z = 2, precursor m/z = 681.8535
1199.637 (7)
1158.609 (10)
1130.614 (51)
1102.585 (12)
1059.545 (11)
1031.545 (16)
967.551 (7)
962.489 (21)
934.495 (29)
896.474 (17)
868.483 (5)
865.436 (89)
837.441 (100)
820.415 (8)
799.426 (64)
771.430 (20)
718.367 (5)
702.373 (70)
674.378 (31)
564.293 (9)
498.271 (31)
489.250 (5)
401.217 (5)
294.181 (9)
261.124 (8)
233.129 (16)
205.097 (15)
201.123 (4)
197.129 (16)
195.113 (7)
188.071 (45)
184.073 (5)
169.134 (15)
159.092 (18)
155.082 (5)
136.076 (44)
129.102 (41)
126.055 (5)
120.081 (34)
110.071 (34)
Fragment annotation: 837.44: a_7, 865.44: b_7, 702.37: internal-PFRGPF, 1130.61: a_10, 136.08: imm. Y, 120.08: imm. F, 498.27: y_4, 934.50: a_8, 962.49: b_8, 159.09: imm. W, 233.13: a_2, 1031.55: a_9, 197.13: internal-PV, 169.13: internal-PV-28, 205.10: y_1, 1102.59: y_9, 1059.55: b_9, 1158.61: b_10, 564.29: b_4, 294.18: internal-PPV, 261.12: b_2, 1199.64: y_10, 195.11: internal-PP, 718.37: b_6, 401.22: y_3, 155.08: internal-GP
Ranking:
1. YPFRGPFPPVW, 99%
Chemical formula: C71H91N15O13
Matched intensity: 69%
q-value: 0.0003
Neutral mass: 1361.692 Da
Order not shown by the fragments: F3-R4, G5-P6

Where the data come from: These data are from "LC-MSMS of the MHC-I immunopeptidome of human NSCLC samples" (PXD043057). Sample origin: Homo sapiens. The sample: material: lung tumor tissue; clinical group: non-small cell lung carcinoma; extract: MHC class I immunoprecipitation (W6/32), eluted peptides. Undigested sample; no protease applied. Acquisition was done on orbitrap.